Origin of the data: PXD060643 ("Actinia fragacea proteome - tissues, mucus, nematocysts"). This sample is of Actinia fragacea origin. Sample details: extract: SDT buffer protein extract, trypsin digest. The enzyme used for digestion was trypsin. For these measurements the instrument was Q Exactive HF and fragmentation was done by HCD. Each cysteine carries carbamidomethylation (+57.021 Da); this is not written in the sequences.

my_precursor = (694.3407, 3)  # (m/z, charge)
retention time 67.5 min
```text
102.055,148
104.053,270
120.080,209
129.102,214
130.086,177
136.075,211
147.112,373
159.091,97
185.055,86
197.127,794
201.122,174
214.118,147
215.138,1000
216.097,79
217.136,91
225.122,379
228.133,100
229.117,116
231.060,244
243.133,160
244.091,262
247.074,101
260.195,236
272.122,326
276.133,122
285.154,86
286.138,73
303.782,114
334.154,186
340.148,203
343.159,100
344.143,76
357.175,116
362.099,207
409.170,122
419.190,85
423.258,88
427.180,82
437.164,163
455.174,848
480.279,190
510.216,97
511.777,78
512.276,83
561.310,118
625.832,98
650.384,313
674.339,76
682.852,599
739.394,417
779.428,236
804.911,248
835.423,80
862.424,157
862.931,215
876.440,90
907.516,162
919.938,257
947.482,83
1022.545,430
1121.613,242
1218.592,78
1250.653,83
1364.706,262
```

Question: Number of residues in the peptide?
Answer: The peptide has 18 residues.

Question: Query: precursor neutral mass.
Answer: 2080.000 Da, from (m/z − 1.00728) × 3.

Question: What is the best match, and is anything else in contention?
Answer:
- ELDDMINEVDKEGLGYIK (99%)

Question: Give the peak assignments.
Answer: 147.112 -> y1, 260.195 -> y2, 423.258 -> y3, 480.279 -> y4, 650.384 -> y6, 779.428 -> y7, 907.516 -> y8, 1022.545 -> y9, 511.777 -> y9²⁺, 1121.613 -> y10, 561.310 -> y10²⁺, 1250.653 -> y11, 625.832 -> y11²⁺, 1364.706 -> y12, 682.852 -> y12²⁺, 739.394 -> y13²⁺, 804.911 -> y14²⁺, 862.424 -> y15²⁺, 919.938 -> y16²⁺, 243.133 -> b2, 129.102 -> y1-H2O, 130.086 -> y1-NH3, 674.339 -> y12-NH3²⁺, 225.122 -> b2-H2O, 340.148 -> b3-H2O, 455.174 -> b4-H2O, 102.055 -> a1, 215.138 -> a2, 201.122 -> internal LD-CO, 216.097 -> internal NE-CO, 228.133 -> internal IN, 229.117 -> internal LD, 231.060 -> internal DD, 244.091 -> internal NE, 247.074 -> internal DM, 343.159 -> internal NEV, 344.143 -> internal LDD, 357.175 -> internal INE, 362.099 -> internal DDM, 104.053 -> imm M, 136.075 -> imm Y, 512.276 -> y9²⁺ 13C, 862.931 -> y15²⁺ 13C

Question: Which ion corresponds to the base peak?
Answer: The peak at m/z 215.138 belongs to a2, i.e. the first 2 residues (EL), charge 1+, minus CO.

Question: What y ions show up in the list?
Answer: y1, y2, y3, y4, y6, y7, y8, y9, y10, y11, y12, y13, y14, y15 and y16.

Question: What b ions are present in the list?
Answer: b2.